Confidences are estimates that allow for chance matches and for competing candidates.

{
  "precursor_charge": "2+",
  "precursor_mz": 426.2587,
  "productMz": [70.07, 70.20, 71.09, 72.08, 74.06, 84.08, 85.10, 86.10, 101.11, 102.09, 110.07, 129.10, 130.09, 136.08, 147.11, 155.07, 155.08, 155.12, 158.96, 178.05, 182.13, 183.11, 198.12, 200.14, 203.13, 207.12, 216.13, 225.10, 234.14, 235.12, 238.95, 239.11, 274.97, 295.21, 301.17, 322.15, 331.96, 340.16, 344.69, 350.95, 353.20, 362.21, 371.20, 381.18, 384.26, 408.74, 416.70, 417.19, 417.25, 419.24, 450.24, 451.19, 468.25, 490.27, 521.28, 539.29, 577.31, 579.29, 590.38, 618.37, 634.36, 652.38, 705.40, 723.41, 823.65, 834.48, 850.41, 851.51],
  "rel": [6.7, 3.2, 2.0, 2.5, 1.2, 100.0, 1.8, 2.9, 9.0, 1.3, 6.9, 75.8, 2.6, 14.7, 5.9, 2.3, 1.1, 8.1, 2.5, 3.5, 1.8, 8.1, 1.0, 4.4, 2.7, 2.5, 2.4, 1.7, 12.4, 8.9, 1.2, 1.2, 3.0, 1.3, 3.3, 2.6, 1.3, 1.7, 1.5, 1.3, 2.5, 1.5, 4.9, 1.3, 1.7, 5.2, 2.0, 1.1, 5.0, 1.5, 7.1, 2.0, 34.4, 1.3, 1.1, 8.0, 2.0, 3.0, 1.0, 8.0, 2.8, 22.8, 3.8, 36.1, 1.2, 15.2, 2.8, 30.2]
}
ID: KALAPHSK
Conf.: 50%
Also possible: KAIAPHSK, probability 50%
The I/L forms fit the peaks equally well.
Ions assigned for the leading candidate: 147.11 -> y1; 234.14 -> y2; 371.20 -> y3; 468.25 -> y4; 539.29 -> y5; 652.38 -> y6; 723.41 -> y7; 362.21 -> y7²⁺; 200.14 -> b2; 384.26 -> b4; 618.37 -> b6; 705.40 -> b7; 129.10 -> y1-H2O; 130.09 -> y1-NH3; 216.13 -> y2-H2O; 450.24 -> y4-H2O; 521.28 -> y5-H2O; 634.36 -> y6-H2O; 182.13 -> b2-H2O; 183.11 -> b2-NH3; 295.21 -> b3-H2O; 301.17 -> b6-NH3²⁺; 344.69 -> b7-NH3²⁺; 101.11 -> a1; 417.25 -> precursor-H2O²⁺; 851.51 -> precursor; 322.15 -> int(PHS); 419.24 -> int(LAPH); 70.07 -> imm. P; 84.08 -> imm. K-NH3; 86.10 -> imm. L/I; 110.07 -> imm. H

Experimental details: The sample was prepared from Flavobacterium johnsoniae. Experimental condition: strain: CJ1827 (streptomycin-resistant derivative of ATCC 17061); material: cell lysate; medium: Casitone Yeast Extract (CYE); extract: anti-GFP co-immunoprecipitation after DSSO cross-linking. enzyme=trypsin. Which instrument? Q Exactive Plus. The peak lists were processed by MaxQuant, which moves fragments of known charge to their 1+ m/z.